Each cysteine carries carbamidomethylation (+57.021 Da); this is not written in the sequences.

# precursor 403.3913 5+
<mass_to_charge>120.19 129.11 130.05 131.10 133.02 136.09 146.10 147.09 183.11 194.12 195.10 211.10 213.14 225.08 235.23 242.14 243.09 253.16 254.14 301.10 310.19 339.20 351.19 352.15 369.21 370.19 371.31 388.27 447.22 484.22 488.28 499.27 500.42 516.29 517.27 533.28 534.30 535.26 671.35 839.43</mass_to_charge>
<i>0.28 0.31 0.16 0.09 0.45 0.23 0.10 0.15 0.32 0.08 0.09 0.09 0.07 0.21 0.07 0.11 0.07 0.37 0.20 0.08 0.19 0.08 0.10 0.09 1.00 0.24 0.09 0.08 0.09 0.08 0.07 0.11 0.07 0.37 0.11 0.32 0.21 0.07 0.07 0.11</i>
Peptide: RPDFCPLQCPAHSHYK
Confidence in the match: 99%
Modified residues: only the fixed ones
Elemental formula: C88H129N27O24S2
Precursor error: +2.8 ppm
Intensity explained: 49%
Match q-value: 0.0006
Ions assigned:
  147.09 y1 +K
  310.19 y2 +Y
  447.22 y3 +H
  534.30 y4 +S
  671.35 y5 +H
  839.43 y7 +PA
  369.21 b3 +RPD
  516.29 b4 +F
  351.19 b3-18
  488.28 a4
  129.11 a1 or y1-18
  120.19 F immonium
  136.09 Y immonium
  370.19 b3 iso1
  535.26 y4 iso1

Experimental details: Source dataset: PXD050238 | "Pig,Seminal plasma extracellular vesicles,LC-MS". Taxon: Sus scrofa domesticus. The sample: strain: Yorkshire; material: seminal plasma extracellular vesicles; extract: ultracentrifugation-isolated vesicles, urea lysis, FASP trypsin digest. Proteins were proteolysed with trypsin. MS/MS on Orbitrap Fusion, fragmentation by HCD. Expect fragment mass errors of up to 0.5 m/z.